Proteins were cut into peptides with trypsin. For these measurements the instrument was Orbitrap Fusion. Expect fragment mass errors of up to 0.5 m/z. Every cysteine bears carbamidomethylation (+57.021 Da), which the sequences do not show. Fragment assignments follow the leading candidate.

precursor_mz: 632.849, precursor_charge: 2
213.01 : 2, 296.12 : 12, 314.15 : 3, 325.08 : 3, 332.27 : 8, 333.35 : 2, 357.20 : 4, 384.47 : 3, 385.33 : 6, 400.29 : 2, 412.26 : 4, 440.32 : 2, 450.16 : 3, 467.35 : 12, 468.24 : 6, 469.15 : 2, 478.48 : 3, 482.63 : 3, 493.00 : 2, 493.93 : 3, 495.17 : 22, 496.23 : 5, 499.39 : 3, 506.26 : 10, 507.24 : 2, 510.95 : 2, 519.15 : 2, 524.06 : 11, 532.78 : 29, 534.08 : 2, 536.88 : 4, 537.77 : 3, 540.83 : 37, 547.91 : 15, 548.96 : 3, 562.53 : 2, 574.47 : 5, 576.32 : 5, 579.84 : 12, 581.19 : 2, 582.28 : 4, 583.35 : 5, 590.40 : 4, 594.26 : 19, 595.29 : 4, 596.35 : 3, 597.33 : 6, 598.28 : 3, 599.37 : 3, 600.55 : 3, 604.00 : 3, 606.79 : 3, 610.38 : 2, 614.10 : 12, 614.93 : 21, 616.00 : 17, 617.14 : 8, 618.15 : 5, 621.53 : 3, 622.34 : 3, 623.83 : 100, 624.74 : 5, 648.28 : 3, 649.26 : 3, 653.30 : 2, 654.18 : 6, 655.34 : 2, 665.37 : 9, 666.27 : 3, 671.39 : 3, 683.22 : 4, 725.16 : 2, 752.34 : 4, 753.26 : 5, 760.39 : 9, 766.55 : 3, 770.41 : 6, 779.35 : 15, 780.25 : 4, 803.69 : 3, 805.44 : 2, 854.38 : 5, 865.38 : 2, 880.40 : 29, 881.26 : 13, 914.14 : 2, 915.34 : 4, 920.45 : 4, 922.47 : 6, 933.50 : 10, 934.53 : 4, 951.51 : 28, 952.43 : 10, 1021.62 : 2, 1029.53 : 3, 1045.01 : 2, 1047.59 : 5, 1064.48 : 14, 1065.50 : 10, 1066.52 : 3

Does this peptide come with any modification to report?
None.

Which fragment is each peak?
332.27: y3 +NAK, 495.17: y4 +Y, 594.26: y5 +V, 665.37: y6 +A, 779.35: y7 +N, 880.40: y8 +T, 951.51: y9 +A, 1064.48: y10 +I, 532.78: y10++, 671.39: b7, 770.41: b8 +V, 933.50: b9 +Y, 648.28: y6-NH3, 467.35: y9-H2O++, 296.12: b3-H2O, 582.28: b6-H2O, 653.30: b7-H2O, 1029.53: b10-H2O, 357.20: a4, 623.83: precursor-H2O++, 496.23: y4 13C, 595.29: y5 13C, 666.27: y6 13C, 780.25: y7 13C, 881.26: y8 13C, 934.53: b9 13C, 952.43: y9 13C, 1065.50: y10 13C

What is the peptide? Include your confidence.
VTIATNAVYNAK, firm, 99%

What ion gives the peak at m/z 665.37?
You are looking at y6 at m/z 665.37, which corresponds to the last 6 residues (AVYNAK), charge 1+.

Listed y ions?
y3, y4, y5, y6, y7, y8, y9 and y10.

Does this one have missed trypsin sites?
No missed cleavages.

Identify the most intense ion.
m/z 623.83 represents precursor-H2O++, namely the whole peptide after loss of water.